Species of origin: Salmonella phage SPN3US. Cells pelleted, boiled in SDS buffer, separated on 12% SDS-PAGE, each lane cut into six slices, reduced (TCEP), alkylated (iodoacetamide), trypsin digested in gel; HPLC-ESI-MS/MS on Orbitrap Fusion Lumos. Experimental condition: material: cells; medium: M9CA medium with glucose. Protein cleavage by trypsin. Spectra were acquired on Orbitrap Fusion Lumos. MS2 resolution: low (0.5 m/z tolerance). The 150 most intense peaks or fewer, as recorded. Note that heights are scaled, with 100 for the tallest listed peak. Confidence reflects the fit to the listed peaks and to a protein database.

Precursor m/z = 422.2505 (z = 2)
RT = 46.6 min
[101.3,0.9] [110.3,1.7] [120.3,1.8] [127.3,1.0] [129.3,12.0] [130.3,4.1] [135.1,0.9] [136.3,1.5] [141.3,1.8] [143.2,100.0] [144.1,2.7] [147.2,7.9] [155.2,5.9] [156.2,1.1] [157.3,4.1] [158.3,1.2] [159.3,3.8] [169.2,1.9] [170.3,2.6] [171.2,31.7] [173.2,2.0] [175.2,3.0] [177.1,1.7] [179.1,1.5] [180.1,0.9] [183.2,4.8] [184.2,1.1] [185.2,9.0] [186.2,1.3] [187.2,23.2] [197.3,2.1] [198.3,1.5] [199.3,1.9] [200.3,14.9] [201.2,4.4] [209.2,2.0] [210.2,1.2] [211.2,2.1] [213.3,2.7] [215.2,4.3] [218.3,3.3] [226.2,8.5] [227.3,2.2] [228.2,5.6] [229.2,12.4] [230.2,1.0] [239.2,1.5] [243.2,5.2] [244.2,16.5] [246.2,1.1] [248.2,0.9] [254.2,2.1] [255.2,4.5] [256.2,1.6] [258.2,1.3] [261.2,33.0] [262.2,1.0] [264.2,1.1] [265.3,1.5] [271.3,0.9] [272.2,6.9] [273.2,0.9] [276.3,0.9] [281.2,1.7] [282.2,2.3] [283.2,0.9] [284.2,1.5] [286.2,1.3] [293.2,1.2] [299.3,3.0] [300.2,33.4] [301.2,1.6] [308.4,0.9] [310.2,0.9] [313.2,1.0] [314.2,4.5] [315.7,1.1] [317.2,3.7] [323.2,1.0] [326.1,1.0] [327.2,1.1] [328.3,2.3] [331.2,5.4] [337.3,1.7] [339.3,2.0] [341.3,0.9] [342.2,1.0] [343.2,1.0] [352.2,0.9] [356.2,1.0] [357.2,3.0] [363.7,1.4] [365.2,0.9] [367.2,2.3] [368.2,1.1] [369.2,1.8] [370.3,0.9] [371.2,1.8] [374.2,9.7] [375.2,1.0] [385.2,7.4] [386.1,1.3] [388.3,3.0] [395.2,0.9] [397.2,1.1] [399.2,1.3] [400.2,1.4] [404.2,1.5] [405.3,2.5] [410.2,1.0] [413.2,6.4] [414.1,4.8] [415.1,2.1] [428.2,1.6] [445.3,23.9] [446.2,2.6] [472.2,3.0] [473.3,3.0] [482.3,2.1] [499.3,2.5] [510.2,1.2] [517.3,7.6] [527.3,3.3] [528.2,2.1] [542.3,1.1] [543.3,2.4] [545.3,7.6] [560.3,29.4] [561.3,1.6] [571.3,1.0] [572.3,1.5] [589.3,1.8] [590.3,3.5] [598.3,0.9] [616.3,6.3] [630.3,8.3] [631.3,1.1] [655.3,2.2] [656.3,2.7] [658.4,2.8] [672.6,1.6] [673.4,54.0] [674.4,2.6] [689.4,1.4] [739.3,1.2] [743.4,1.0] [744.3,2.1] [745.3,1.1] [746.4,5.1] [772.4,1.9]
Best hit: AVLDALNK
ID confidence: confident, 99%
Modified residues: none; Formula: C37H66N10O12; Precursor mass error: +0.3 ppm; Bonds covered: 6 of 7
Peaks accounted for: {"143.2": "a2", "147.2": "y1", "171.2": "b2", "244.2": "y2-NH3", "261.2": "y2", "374.2": "y3", "375.2": "y3 iso1", "445.3": "y4", "446.2": "y4 iso1", "560.3": "y5", "561.3": "y5 iso1", "655.3": "y6-H2O", "673.4": "y6", "674.4": "y6 iso1"}